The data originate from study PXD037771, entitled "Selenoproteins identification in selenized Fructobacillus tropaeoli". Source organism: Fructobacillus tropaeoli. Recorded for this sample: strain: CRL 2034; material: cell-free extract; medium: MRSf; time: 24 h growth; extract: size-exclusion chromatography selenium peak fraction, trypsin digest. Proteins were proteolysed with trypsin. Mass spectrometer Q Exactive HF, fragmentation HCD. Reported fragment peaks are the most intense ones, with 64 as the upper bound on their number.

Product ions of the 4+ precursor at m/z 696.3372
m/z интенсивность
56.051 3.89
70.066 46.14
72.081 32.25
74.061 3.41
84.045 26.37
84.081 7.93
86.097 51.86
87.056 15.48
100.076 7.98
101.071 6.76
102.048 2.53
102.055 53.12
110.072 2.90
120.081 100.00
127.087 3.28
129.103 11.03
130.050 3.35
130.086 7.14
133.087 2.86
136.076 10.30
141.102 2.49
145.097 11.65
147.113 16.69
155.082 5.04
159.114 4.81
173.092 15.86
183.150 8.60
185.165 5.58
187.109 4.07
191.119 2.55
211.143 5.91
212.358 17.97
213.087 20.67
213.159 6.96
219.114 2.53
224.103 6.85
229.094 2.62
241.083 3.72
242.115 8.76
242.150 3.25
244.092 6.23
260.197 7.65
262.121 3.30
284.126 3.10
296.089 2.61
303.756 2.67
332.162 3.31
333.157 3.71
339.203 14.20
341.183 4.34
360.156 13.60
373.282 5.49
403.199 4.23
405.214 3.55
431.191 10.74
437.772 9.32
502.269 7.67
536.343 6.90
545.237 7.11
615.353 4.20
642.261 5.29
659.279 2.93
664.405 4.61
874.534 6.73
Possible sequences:
* ATSVGDEGGFAPDFANNEEPLQYLIK (prob. 0.90)
Mods: none; Monoisotopic mass: 2781.3134 Da; Order taken from the database: A1-T2, S3-E19, P20-L21
Assignments: Imm-P at 70.07 | Imm-V at 72.08 | y1^2 at 74.06 | Imm-E-18 at 84.05 | Imm-K-17 at 84.08 | Imm-L/I at 86.10 | Imm-N at 87.06 | Imm-Q at 101.07 | Imm-E at 102.06 | Imm-F at 120.08 | y1-18 at 129.10 | y1-17 at 130.09 | Imm-Y at 136.08 | a2 at 145.10 | y1 at 147.11 | b2-18 at 155.08 | internal SV-28 at 159.11 | b2 at 173.09 | internal PL-28 at 183.15 | internal SV at 187.11 | internal FA-28 at 191.12 | internal PL at 211.14 | internal PD at 213.09 | internal FA at 219.11 | internal NN at 229.09 | b3-18 at 242.12 | internal LQ at 242.15 | internal NE at 244.09 | y2 at 260.20 | internal GGF at 262.12 | internal APD at 284.13 | internal FAN at 333.16 | internal PLQ at 339.20 | b4-18 at 341.18 | internal PDF at 360.16 | y3 at 373.28 | internal LQY at 405.21 | internal FAPD at 431.19 | y7^2 at 437.77 | internal PLQY at 502.27 | y4 at 536.34 | internal PDFAN at 545.24 | internal PLQYL at 615.35 | internal PDFANN at 659.28 | y5 at 664.41 | y7 at 874.53